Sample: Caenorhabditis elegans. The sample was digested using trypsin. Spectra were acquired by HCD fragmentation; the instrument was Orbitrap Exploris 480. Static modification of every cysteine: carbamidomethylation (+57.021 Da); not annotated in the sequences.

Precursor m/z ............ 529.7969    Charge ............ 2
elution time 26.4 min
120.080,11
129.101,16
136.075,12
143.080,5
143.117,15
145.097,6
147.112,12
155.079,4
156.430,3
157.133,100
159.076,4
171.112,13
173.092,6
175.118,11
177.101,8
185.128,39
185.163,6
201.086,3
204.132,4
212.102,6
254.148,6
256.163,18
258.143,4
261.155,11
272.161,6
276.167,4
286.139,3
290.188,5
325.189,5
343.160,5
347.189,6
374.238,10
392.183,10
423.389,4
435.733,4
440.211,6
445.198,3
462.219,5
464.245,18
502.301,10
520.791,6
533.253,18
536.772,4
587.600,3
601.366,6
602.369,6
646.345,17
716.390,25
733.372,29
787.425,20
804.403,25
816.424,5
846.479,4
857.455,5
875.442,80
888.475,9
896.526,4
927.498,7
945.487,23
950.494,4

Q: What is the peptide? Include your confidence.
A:
* LGTADVQIGGK	0.99

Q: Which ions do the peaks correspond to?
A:
147.112 → y1
204.132 → y2
261.155 → y3
374.238 → y4
502.301 → y5
601.366 → y6
716.390 → y7
787.425 → y8
888.475 → y9
945.487 → y10
171.112 → b2
272.161 → b3
129.101 → y1-H2O
435.733 → y9-H2O^2+
927.498 → y10-H2O
464.245 → y10-H2O^2+
254.148 → b3-H2O
325.189 → b4-H2O
440.211 → b5-H2O
143.117 → a2
520.791 → prec-H2O^2+
286.139 → internal-ADV
343.160 → internal-DVQ

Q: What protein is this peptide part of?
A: Chitin binding domain (ChtBD2) containing chtb-1 (chtb-1, P34504), residues 28 to 38.

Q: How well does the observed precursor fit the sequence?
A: The calculated m/z is 529.7957, so the error is +2.3 ppm.

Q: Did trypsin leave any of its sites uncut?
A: None.